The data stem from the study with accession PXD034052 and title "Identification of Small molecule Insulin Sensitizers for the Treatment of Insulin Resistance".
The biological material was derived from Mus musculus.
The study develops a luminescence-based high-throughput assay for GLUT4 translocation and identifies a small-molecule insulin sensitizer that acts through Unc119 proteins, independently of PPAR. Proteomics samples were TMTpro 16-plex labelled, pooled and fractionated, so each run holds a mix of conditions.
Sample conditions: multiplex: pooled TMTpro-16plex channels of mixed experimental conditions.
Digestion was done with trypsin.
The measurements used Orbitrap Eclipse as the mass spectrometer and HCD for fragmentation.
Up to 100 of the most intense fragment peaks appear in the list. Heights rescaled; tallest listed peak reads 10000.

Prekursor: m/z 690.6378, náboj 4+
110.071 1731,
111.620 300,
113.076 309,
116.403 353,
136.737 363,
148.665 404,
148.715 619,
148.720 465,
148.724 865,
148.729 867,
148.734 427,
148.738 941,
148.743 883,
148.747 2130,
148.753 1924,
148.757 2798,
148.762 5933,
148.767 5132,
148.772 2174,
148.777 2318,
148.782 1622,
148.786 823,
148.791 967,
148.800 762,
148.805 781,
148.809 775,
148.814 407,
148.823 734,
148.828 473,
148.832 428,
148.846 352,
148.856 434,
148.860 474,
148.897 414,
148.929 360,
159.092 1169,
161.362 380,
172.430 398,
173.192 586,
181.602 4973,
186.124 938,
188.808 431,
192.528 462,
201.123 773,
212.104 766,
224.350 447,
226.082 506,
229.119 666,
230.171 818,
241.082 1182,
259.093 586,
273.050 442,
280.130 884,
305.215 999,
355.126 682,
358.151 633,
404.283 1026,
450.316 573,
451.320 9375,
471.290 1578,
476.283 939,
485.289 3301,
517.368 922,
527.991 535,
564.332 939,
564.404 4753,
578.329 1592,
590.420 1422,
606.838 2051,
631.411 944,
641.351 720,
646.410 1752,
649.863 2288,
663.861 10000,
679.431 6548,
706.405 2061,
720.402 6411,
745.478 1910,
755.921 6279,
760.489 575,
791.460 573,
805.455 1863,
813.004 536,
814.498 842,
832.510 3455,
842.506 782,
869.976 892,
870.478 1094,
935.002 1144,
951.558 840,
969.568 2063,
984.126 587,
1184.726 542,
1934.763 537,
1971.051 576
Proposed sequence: [+304.2071]-VIEVSHWGNIAVEENVDLK[+304.2071]
Confidence: confident, 99%
PTMs: a TMTpro tag on the N-terminus and a TMTpro tag on K19
Precursor error: +2.5 ppm
Share of listed intensity explained: 53%
Bond coverage: 16 of 18
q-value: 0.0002
From protein: Dolichyl-diphosphooligosaccharide--protein glycosyltransferase subunit 1 (Rpn1, Q91YQ5)
What each peak is:
110.07: immonium H
159.09: immonium W
201.12: int. EV-CO
229.12: int. EV
241.08: int. EE-H2O
259.09: int. EE
305.22: whole tag
358.15: int. WGN
404.28: b1
451.32: y1
476.28: b6-H2O 2+
485.29: b6 2+
517.37: b2
564.40: y2
578.33: b7 2+
606.84: b8 2+
646.41: b3
663.86: b9 2+
679.43: y3
720.40: b10 2+
745.48: b4
755.92: b11 2+
760.49: y4-H2O
805.46: b12 2+
814.50: b5-H2O
832.51: b5
869.98: b13 2+
870.48: b13 2+ M+1
951.56: b6-H2O
969.57: b6